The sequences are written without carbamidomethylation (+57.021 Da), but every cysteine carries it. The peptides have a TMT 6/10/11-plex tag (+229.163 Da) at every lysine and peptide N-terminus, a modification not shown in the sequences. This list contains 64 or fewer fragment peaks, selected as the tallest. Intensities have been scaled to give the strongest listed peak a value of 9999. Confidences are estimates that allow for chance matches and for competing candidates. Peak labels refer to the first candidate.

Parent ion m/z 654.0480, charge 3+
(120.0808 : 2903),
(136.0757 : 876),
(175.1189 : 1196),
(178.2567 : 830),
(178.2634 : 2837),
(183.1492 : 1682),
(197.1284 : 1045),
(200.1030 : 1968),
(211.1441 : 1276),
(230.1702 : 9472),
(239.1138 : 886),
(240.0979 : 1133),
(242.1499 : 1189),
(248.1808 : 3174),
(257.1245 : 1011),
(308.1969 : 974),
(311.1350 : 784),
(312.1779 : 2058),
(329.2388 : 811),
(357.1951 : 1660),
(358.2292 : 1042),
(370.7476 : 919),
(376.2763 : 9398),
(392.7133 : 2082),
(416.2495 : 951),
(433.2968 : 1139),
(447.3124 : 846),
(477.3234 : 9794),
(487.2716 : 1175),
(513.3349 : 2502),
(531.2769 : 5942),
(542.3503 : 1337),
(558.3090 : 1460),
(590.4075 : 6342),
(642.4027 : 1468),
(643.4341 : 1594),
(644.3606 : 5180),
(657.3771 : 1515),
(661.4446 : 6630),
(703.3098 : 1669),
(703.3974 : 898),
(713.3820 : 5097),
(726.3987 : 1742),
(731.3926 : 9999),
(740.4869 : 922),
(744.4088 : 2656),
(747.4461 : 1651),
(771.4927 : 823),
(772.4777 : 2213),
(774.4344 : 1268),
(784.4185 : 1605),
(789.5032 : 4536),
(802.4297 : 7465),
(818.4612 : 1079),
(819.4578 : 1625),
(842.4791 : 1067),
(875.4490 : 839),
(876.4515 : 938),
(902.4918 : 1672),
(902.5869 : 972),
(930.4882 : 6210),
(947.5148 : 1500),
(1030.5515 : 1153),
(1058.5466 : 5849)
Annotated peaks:
- internal AQ, 200.1030
- tag ion, 230.1702
- internal QI, 242.1499
- internal QQ, 257.1245
- y1, 376.2763
- b1, 416.2495
- y2, 477.3234
- b2, 531.2769
- y3, 590.4075
- y4-H2O, 643.4341
- b3, 644.3606
- y4, 661.4446
- a4, 703.3974
- b4-H2O, 713.3820
- b4, 731.3926
- y5-H2O, 771.4927
- y5-NH3, 772.4777
- a5, 774.4344
- b5-H2O, 784.4185
- y5, 789.5032
- b5, 802.4297
- a6, 902.4918
- y6, 902.5869
- b6, 930.4882
- a7, 1030.5515
- b7, 1058.5466
Suggested sequence: WDLSAQQIQALTK
Match confidence: 0.99
Monoisotopic mass: 1959.1195 Da
Intensity explained: 66%
Bond coverage: 12 of 12
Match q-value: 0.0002
Stretches of unproven order: none
Likely also present: QEAVSMIPPLLLNVEPHHK/4 at m/z 653.38, with b2 487.2716, y2 513.3349, b3 558.3090, b4 657.3771, b5 744.4088, y4 747.4461, b6 875.4490

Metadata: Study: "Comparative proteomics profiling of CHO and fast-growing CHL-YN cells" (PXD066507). The sample under study is from Cricetulus griseus. Recorded for this sample: tmt channels: CHO-K1-IgG cells, CHL-YN-IgG cells, lung tissue (triplicates); fraction: 12. Digestion was done with trypsin. MS2 spectra: HCD, acquired on Orbitrap Fusion Lumos.